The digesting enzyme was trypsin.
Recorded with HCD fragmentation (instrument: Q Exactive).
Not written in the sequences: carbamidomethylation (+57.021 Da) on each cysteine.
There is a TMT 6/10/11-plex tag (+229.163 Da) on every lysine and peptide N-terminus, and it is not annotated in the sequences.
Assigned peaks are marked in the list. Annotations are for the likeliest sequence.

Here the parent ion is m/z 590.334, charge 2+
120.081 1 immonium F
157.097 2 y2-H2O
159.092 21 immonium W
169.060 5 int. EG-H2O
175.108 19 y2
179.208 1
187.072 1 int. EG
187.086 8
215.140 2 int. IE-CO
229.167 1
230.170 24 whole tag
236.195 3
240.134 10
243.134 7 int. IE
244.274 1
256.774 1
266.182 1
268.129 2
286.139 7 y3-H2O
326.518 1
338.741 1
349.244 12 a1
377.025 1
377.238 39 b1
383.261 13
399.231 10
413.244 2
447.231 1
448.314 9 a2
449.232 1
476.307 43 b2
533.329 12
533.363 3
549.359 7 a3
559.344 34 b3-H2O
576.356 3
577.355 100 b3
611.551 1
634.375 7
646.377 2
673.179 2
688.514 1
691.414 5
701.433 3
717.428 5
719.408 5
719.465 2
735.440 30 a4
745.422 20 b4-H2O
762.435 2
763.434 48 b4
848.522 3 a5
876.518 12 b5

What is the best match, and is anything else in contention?
FVTWIEGV (confidence 0.99)